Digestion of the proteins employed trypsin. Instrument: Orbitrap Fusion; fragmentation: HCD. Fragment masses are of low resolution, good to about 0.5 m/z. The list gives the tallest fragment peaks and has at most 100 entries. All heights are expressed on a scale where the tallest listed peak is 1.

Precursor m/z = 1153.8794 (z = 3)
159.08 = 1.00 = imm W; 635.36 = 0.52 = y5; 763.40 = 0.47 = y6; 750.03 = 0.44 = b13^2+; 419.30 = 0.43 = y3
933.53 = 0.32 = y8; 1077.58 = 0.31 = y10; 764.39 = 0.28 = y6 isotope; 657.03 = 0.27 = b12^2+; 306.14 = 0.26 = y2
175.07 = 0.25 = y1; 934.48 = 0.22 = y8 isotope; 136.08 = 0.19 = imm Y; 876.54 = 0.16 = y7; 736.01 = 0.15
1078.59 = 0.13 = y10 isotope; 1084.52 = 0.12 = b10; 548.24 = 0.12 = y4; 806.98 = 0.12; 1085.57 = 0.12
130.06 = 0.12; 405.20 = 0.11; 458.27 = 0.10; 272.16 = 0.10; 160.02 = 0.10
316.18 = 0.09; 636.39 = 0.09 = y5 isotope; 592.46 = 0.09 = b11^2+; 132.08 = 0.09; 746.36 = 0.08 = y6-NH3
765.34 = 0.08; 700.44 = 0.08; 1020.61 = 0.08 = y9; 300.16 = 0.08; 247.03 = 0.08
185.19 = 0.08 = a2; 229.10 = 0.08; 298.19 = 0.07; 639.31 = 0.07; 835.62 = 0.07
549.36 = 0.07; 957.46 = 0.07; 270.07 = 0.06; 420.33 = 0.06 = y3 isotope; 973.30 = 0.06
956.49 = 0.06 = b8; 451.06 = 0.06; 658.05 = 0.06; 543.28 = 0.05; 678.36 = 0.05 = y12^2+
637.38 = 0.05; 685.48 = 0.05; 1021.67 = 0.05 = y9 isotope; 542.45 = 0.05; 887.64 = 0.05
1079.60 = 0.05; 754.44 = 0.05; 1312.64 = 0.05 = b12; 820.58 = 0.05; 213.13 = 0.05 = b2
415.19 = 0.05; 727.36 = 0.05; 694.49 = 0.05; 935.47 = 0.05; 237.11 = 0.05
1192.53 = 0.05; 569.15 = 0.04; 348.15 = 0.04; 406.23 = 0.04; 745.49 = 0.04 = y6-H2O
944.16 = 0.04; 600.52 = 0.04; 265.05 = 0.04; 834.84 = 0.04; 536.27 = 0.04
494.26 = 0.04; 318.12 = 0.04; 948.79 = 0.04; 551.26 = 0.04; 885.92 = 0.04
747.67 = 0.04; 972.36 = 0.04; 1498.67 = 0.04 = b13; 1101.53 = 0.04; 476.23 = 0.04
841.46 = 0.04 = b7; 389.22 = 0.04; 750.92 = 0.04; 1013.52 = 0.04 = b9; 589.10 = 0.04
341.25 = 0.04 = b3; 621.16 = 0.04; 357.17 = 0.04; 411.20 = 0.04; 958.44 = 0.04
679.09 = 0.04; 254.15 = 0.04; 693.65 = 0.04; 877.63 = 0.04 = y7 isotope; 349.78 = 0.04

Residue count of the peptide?
Its length is 31 residues.

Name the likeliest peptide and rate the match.
IVQFTHDDGAVEWIGTYTAYDGSGIQSELMR
P(correct): 0.99

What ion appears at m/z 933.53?
m/z: 933.53 | Ion: y8 | Description: the last 8 residues (GIQSELMR), charge 1+